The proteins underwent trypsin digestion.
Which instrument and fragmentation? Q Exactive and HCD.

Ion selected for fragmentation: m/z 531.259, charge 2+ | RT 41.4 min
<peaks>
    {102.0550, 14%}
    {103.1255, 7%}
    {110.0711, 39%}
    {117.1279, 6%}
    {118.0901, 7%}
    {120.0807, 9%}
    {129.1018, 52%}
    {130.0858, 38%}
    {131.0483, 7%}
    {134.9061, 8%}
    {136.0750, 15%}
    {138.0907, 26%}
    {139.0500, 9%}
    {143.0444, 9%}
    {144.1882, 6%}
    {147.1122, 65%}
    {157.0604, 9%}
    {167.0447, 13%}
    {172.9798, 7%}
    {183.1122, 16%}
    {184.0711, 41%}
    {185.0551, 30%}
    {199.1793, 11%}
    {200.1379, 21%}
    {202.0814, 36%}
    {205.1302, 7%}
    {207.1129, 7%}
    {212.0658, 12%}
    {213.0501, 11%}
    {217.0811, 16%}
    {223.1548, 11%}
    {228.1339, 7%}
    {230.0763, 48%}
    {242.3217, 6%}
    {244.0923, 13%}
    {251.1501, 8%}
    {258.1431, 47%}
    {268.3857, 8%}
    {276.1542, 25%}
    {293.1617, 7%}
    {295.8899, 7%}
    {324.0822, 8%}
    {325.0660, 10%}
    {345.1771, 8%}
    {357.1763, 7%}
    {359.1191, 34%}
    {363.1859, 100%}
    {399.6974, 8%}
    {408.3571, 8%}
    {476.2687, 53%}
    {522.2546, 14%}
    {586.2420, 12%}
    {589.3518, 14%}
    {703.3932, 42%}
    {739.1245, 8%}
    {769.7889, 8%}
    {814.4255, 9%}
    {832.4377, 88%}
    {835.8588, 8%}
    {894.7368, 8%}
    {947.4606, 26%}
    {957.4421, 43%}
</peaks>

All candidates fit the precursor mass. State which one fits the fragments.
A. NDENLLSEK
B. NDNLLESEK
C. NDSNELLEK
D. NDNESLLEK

A fits best.

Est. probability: 99%
Peak labels:
- y1, 147.1122
- y2, 276.1542
- y3, 363.1859
- y4, 476.2687
- y5, 589.3518
- y6, 703.3932
- y7, 832.4377
- y8, 947.4606
- b2, 230.0763
- b3, 359.1191
- b5, 586.2420
- y1-H2O, 129.1018
- y1-NH3, 130.0858
- y2-H2O, 258.1431
- y3-H2O, 345.1771
- y7-H2O, 814.4255
- b2-H2O, 212.0658
- b2-NH3, 213.0501
- a2, 202.0814
- p-H2O^2+, 522.2546
- int(NL-CO), 200.1379
- int(SE), 217.0811
- int(NL), 228.1339
- int(EN), 244.0923
- int(ENL), 357.1763
- imm(E), 102.0550